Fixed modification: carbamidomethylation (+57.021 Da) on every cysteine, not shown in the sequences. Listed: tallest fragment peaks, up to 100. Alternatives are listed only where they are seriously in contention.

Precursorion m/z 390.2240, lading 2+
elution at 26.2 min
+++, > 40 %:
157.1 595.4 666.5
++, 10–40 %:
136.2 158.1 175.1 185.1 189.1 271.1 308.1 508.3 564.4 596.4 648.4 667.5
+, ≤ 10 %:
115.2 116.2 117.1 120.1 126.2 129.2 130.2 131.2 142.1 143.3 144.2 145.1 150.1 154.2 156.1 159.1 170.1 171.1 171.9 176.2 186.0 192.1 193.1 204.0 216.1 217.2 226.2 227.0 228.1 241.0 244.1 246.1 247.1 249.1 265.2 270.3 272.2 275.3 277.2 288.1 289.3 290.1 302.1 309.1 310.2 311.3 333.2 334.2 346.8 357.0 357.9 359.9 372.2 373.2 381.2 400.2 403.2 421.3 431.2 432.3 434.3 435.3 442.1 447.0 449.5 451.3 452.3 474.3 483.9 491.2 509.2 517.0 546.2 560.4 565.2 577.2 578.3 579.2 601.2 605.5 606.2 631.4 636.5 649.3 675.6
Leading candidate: IASGYLR - 98%
Chemical formula: C35H58N10O10
Error: -0.4 ppm
Share of listed intensity explained: 63%
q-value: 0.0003
Protein's organism: Methylorubrum extorquens
Observed mass: 778.433 Da
Order taken from the database: none
Peak identities: 136.2 = Y immonium, 157.1 = a_2, 175.1 = y_1, 185.1 = b_2, 271.1 = y_2-NH3, 288.1 = y_2, 434.3 = y_3-NH3, 451.3 = y_3, 491.2 = y_4-NH3, 508.3 = y_4, 578.3 = y_5-NH3, 579.2 = y_5-NH3 iso1, 595.4 = y_5, 596.4 = y_5 iso1, 648.4 = y_6-H2O, 666.5 = y_6, 667.5 = y_6 iso1

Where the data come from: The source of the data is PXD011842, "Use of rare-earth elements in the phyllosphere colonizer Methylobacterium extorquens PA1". Sample organism: Methylorubrum extorquens PA1. Experimental condition: strain: PA1; material: bacterial cells; setting: in planta (Arabidopsis thaliana phyllosphere). The protein sample was treated with trypsin for digestion. Instrument and fragmentation method: Orbitrap Fusion, HCD. Low-resolution MS/MS; allow 0.5 m/z on fragment masses.